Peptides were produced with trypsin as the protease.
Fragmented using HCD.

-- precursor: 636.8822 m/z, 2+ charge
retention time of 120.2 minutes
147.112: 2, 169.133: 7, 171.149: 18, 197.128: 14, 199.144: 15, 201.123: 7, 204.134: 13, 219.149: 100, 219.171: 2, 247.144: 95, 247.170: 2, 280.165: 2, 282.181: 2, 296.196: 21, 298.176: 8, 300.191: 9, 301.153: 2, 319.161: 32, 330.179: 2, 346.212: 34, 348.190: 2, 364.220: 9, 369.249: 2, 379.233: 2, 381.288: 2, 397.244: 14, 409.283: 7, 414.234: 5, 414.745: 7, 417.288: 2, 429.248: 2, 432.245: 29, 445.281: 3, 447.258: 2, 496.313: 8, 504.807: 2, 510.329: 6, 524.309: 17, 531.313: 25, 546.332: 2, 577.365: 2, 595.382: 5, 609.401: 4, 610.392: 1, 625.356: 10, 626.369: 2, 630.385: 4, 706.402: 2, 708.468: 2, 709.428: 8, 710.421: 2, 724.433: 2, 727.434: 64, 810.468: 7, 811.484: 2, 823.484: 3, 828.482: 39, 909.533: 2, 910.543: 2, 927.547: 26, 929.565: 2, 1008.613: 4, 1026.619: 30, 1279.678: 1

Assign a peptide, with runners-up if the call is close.
FVVVTPVVLN[Deamidated]GK
ID confidence: 99%

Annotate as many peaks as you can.
219.149 → a2
247.144 → b2
727.434 → y7
828.482 → y8
346.212 → b3
319.161 → y3
1026.619 → y10
432.245 → y4
927.547 → y9
531.313 → y5
296.196 → internal PVV
171.149 → internal VV-CO
524.309 → internal PVVLN[Deamidated]
199.144 → internal VV
197.128 → internal PV
397.244 → internal VVTP
204.134 → y2
364.220 → y7++
300.191 → internal VVT
298.176 → internal VTP
810.468 → y8-H2O
169.133 → internal PV-CO
409.283 → internal PVVL
201.123 → internal VT
414.745 → y8++
414.234 → y4-H2O
630.385 → y6
1008.613 → y10-H2O
445.281 → b4
504.807 → y10-H2O++
417.288 → a4
147.112 → y1
724.433 → b7-H2O
910.543 → y9-H2O isotope
909.533 → y9-H2O
301.153 → y3-H2O
280.165 → internal VTP-H2O
546.332 → b5
282.181 → internal VVT-H2O

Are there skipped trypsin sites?
There are none.

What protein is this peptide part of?
PilZ domain-containing protein (B9G79_06625, A0A1Z3N715, Bdellovibrio bacteriovorus), residues 133 to 144.